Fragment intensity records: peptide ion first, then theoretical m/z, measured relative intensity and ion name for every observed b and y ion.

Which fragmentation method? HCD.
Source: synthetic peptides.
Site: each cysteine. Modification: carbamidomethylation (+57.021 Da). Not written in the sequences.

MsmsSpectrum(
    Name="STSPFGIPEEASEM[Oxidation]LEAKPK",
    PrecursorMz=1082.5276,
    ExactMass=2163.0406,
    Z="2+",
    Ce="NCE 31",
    masses=[147.113,244.166,276.119,372.261,373.172,443.298,572.340,577.262,685.424,690.346,737.858,794.400,822.911,832.460,944.972,961.502,988.488,1048.534,1119.571,1248.614,1377.657,1474.709,1587.793,1644.815,1791.883],
    heights=[2,18,1,4,2,6,4,13,2,14,17,2,2,3,9,3,2,5,5,5,4,100,2,4,1],
    label=["y1","y2","b3","y3","b4","y4","y5","b6","y6","b7","y13^2","y14^2","y15^2","y7","y17^2","y8","y18^2","y9","y10","y11","y12","y13","y14","y15","y16"]
)

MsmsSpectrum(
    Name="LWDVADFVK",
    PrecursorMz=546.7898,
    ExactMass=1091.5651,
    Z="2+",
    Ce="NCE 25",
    masses=[147.113,246.181,300.171,393.250,415.198,490.248,508.277,514.266,579.314,678.382,700.330,793.409,946.467,979.488],
    heights=[2,1,33,2,11,6,3,1,11,14,1,100,1,18],
    label=["y1","y2","b2","y3","b3","y8^2","y4","b4","y5","y6","b6","y7","b8","y8"]
)

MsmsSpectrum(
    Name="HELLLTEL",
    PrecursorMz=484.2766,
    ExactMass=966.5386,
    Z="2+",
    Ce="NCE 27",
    masses=[132.102,247.142,261.145,267.109,303.684,354.208,362.192,380.193,418.729,475.276,493.277,588.360,606.361,707.409,836.451],
    heights=[75,1,11,26,1,6,15,29,1,11,100,3,77,39,44],
    label=["y1","b4^2","y2","b2","b5^2","b6^2","y3","b3","b7^2","y4","b4","y5","b5","b6","b7"]
)

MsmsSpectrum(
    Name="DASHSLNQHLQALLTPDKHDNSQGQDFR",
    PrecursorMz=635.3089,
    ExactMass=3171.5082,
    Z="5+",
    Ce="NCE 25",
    masses=[175.119,187.071,283.140,311.651,322.187,375.680,411.162,411.199,434.878,437.214,495.723,498.194,515.234,543.950,548.917,552.265,565.273,616.294,622.294,624.306,651.813,666.308,708.355,723.821,741.370,750.353,764.897,772.348,774.052,779.384,808.395,815.421,822.872,837.385,851.081,853.380,870.088,879.414,921.458,921.461,951.428,990.439,1066.455,1203.514],
    heights=[3,4,2,2,54,2,2,2,2,17,10,3,23,15,4,6,11,26,61,5,98,8,100,5,4,9,48,92,4,4,8,13,18,4,2,5,2,8,3,3,3,3,3,3],
    label=["y1","b2","y4^2","y5^2","y2","y6^2","b4","b11^3","b12^3","y3","b9^2","b5","y13^3","b15^3","y14^3","b10^2","y4","b11^2","y5","y16^3","b12^2","y11^2","b13^2","y12^2","b20^3","y6","b14^2","y13^2","y20^3","b21^3","b22^3","b15^2","y14^2","y7","b23^3","b8","b24^3","y15^2","y24^3","b17^2","y8","b9","y9","y10"]
)

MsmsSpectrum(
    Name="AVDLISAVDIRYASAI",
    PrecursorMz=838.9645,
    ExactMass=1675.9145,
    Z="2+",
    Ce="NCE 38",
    masses=[132.102,171.113,203.139,286.140,290.171,399.224,512.308,524.271,599.340,670.377,680.373,793.457,803.446,884.472,908.484,1007.552,1078.589,1153.658,1165.621,1278.705,1316.721,1387.758,1391.789,1474.790,1506.816],
    heights=[3,21,2,100,1,17,1,1,1,1,13,54,1,1,10,8,7,1,34,10,1,1,2,1,2],
    label=["y1","b2","y2","b3","y3","b4","b5","y5","b6","b7","y6","y7","y15^2","b9","y8","y9","y10","b11","y11","y12","b12","b13","y13","b14","y14"]
)

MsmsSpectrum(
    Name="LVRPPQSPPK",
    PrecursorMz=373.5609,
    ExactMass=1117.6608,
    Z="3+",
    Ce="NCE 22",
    masses=[147.113,171.113,213.160,214.629,233.660,244.166,282.187,327.184,341.218,346.216,369.261,375.711,389.732,428.250,438.259,453.761,466.314,486.785,503.296,556.309,653.362,691.425,750.414,778.457],
    heights=[1,1,7,1,2,3,1,1,11,6,2,2,4,13,1,100,2,1,97,1,1,2,3,2],
    label=["y1","y3^2","b2","y4^2","b4^2","y2","b5^2","y6^2","y3","b6^2","b3","y7^2","b7^2","y4","b8^2","y8^2","b4","b9^2","y9^2","y5","y6","b6","y7","b7"]
)